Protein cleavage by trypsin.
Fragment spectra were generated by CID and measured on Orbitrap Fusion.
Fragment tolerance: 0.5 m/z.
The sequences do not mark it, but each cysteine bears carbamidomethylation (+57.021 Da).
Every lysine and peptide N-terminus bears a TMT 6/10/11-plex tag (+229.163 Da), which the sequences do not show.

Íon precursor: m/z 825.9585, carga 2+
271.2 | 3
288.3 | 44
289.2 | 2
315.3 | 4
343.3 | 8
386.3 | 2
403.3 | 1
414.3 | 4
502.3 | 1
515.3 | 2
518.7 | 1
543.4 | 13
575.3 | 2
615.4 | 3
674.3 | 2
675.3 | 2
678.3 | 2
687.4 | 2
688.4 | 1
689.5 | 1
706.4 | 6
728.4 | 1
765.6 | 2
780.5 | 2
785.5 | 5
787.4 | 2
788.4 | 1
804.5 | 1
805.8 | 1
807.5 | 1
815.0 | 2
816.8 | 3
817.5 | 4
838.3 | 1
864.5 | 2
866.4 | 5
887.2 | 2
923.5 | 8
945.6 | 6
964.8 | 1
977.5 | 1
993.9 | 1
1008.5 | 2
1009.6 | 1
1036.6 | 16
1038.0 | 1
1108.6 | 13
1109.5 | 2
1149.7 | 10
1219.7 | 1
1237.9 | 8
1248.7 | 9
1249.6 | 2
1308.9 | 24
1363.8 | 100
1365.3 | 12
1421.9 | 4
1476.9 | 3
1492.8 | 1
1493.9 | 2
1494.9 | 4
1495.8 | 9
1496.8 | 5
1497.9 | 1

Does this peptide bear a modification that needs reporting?
None to report.

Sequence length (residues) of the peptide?
Residues: 12.

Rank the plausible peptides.
IAEYCGILVDLR
Assignment confidence: almost certain, 99%

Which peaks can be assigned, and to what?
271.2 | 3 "y(2)-NH3"
288.3 | 44 "y(2)"
289.2 | 2 "n/a"
315.3 | 4 "a(1)"
343.3 | 8 "b(1)"
386.3 | 2 "n/a"
403.3 | 1 "n/a"
414.3 | 4 "b(2)"
502.3 | 1 "y(4)"
515.3 | 2 "n/a"
518.7 | 1 "n/a"
543.4 | 13 "b(3)"
575.3 | 2 "n/a"
615.4 | 3 "y(5)"
674.3 | 2 "n/a"
675.3 | 2 "n/a"
678.3 | 2 "n/a"
687.4 | 2 "n/a"
688.4 | 1 "n/a"
689.5 | 1 "n/a"
706.4 | 6 "b(4)"
728.4 | 1 "n/a"
765.6 | 2 "n/a"
780.5 | 2 "n/a"
785.5 | 5 "y(7)"
787.4 | 2 "n/a"
788.4 | 1 "n/a"
804.5 | 1 "n/a"
805.8 | 1 "n/a"
807.5 | 1 "n/a"
815.0 | 2 "n/a"
816.8 | 3 "n/a"
817.5 | 4 "n/a"
838.3 | 1 "n/a"
864.5 | 2 "n/a"
866.4 | 5 "b(5)"
887.2 | 2 "n/a"
923.5 | 8 "b(6)"
945.6 | 6 "y(8)"
964.8 | 1 "n/a"
977.5 | 1 "n/a"
993.9 | 1 "n/a"
1008.5 | 2 "a(7)"
1009.6 | 1 "n/a"
1036.6 | 16 "b(7)"
1038.0 | 1 "n/a"
1108.6 | 13 "y(9)"
1109.5 | 2 "y(9) iso1"
1149.7 | 10 "b(8)"
1219.7 | 1 "n/a"
1237.9 | 8 "y(10)"
1248.7 | 9 "b(9)"
1249.6 | 2 "b(9) iso1"
1308.9 | 24 "y(11)"
1363.8 | 100 "b(10)"
1365.3 | 12 "n/a"
1421.9 | 4 "n/a"
1476.9 | 3 "b(11)"
1492.8 | 1 "n/a"
1493.9 | 2 "n/a"
1494.9 | 4 "n/a"
1495.8 | 9 "n/a"
1496.8 | 5 "n/a"
1497.9 | 1 "n/a"

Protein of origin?
arginine--tRNA ligase (PAPYR_3916, A0ABQ8UKX4), residues 254 to 265.